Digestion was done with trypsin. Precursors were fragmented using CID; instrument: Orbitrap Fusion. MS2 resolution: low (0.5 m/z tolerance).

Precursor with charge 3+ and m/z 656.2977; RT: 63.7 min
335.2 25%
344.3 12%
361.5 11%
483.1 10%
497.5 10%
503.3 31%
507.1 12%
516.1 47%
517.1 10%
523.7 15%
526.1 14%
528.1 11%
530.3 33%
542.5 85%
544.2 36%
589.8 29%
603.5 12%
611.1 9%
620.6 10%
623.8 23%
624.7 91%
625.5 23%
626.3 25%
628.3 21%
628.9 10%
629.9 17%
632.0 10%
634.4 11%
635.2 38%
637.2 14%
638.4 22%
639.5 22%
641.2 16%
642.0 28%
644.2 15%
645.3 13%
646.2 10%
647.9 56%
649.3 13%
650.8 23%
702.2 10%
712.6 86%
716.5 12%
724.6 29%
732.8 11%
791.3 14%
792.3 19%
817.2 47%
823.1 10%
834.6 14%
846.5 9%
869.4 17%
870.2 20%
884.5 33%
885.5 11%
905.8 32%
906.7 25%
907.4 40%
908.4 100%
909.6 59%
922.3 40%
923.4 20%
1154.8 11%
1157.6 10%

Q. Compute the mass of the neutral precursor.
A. 1965.871 Da = 3 × (m/z − 1.00728).

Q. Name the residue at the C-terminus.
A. Arginine (R).

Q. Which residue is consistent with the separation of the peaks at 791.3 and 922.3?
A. The gap comes to 131.0. The residue that fits is methionine (M), residue mass 131.0.

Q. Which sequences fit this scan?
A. (tmt)-ASDQC(cam)MHPVTFEC(cam)R, almost certain, 99%

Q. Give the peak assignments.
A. {"335.2": "y2", "503.3": "b3", "523.7": "y8(2+)", "530.3": "b7(2+)", "611.1": "y4", "628.3": "b9(2+)", "712.6": "y5", "732.8": "y11(2+)", "791.3": "b5", "817.2": "b12(2+)", "908.4": "y7", "922.3": "b6", "923.4": "b6 isotope"}